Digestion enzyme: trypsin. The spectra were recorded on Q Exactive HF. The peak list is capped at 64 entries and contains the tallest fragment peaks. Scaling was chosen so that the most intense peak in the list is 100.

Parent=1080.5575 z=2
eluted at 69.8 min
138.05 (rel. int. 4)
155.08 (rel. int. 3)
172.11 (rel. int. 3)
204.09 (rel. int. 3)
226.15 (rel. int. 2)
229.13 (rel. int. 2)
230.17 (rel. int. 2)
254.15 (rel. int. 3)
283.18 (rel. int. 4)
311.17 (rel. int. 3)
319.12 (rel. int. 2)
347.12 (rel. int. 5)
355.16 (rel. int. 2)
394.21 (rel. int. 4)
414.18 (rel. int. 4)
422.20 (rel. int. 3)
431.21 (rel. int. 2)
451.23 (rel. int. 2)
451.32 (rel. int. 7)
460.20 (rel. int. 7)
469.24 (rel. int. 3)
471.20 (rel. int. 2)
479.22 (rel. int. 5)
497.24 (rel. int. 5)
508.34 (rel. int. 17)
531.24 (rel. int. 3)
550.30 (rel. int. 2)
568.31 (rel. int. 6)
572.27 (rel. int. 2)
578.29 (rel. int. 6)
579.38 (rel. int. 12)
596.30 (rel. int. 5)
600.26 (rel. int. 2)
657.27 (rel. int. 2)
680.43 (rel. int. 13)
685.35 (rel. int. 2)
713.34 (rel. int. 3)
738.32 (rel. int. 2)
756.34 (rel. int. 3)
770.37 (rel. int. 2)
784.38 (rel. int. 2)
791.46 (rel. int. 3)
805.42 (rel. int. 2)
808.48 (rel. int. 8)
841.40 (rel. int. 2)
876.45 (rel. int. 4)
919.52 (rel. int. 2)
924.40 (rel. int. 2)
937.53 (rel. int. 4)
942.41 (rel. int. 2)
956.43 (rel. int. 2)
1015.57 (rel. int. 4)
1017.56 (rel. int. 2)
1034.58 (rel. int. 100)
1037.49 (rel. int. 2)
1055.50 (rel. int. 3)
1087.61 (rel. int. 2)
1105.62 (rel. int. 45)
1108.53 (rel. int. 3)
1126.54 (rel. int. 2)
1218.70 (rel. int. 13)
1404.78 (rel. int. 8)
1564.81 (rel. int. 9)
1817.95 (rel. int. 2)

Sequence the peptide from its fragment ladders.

A precursor at m/z 1080.5575 with charge 2+ means a neutral mass of 2159.100 Da.

Reading the y ions from the C-terminus, with water plus a proton (19.018) as the start:
y1 451.32: +432.30 = K(+304.21)
y2 508.34: +57.02 = G
y3 579.38: +71.04 = A
y4 680.43: +101.05 = T
y5 808.48: +128.05 = Q
y6 937.53: +129.05 = E
y7 1034.58: +97.05 = P
y8 1105.62: +71.04 = A
y9 1218.70: +113.08 = L/I
y10 1404.78: +186.08 = W
y11 1564.81: +160.03 = C(+57.02)
y? 1817.95: +253.14 = possibly P + R
What remains between the final y ion and the whole peptide (MH+)? 342.16 = an unresolved gap

Series: b; read from: N-terminus; start: a proton (1.007):
b? 497.24: +496.23 = an unresolved gap
b? 596.30: +99.06 = V
b? 756.34: +160.04 = C(+57.02)
b? 942.41: +186.07 = W
b? 1055.50: +113.09 = L/I
b? 1126.54: +71.04 = A

The complement of y 1817.95 lies 154.08 from b 497.24: possibly G + P

So far the sequence reads {342.16}{154.08}VC[+57.0215]WLAPEQTAGK[+304.2071], with masses in place of the unread parts. Any L could be I.

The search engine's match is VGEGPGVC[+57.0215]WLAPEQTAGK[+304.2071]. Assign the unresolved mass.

VGEG weighs 342.154, for the gap of 342.16.
PG weighs 154.074, for the gap of 154.08.
The whole peptide comes to 2159.101 Da, against 2159.100 measured.

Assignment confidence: 99%
Fragment assignments: int GP (155.08), int PGV (254.15), int GPGV (311.17), int C[+57.0215]W-CO (319.12), int C[+57.0215]W (347.12), int PEQ (355.16), int PGVC[+57.0215] (414.18), b(5)-H2O (422.20), y(1) (451.32), int C[+57.0215]WL (460.20), a(6) (469.24), b(6)-H2O (479.22), b(6) (497.24), y(2) (508.34), int C[+57.0215]WLA (531.24), a(7) (568.31), b(7)-H2O (578.29), y(3) (579.38), b(7) (596.30), int PGVC[+57.0215]W (600.26), y(4) (680.43), int PGVC[+57.0215]WL (713.34), b(8)-H2O (738.32), b(8) (756.34), y(5)-NH3 (791.46), y(5) (808.48), y(6)-H2O (919.52), b(9)-H2O (924.40), y(6) (937.53), b(9) (942.41), y(7)-NH3 (1017.56), y(7) (1034.58), b(10)-H2O (1037.49), b(10) (1055.50), y(8)-H2O (1087.61), y(8) (1105.62), b(11)-H2O (1108.53), b(11) (1126.54), y(9) (1218.70), y(10) (1404.78), y(11) (1564.81), y(14) (1817.95)